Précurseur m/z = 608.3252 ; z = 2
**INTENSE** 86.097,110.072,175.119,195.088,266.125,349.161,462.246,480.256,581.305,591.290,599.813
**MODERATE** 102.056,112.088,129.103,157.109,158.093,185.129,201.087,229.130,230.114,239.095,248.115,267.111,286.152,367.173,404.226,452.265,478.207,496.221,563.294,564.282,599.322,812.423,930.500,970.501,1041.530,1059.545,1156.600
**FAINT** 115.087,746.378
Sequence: REALAAAESAAR
Match confidence: 99%
Close rivals: none found
Modifications: none; Elemental formula: C49H86N18O18; Monoisotopic mass: 1214.6367 Da; Precursor error: -0.7 ppm; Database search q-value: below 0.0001; Order not shown by the fragments: A3-L4, A5-E8, S9-A10
Peak annotations: 175.119 = y1+, 404.226 = y4+, 746.378 = y8+, 930.500 = y10+, 1059.545 = y11+, 286.152 = b2+, 812.423 = b8+, 970.501 = b10+, 1041.530 = b11+, 157.109 = y1-H2O+, 158.093 = y1-NH3+, 229.130 = y2-NH3+, 452.265 = b4-H2O+, 599.322 = precursor-H2O++, 599.813 = precursor-NH3++, 230.114 = int. SAA, 86.097 = imm(L/I), 102.056 = imm(E), 112.088 = imm(R-NH3)

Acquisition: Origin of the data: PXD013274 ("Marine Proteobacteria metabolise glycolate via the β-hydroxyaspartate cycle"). This one is from Paracoccus denitrificans PD1222. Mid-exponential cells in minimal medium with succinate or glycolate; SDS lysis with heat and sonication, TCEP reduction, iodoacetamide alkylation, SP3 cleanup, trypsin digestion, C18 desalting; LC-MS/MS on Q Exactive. Sample conditions: strain: PD1222; material: cells; time: mid-exponential phase; extract: SDS lysate, tryptic peptides (SP3). Proteins were proteolysed with trypsin. The spectra were recorded on Q Exactive.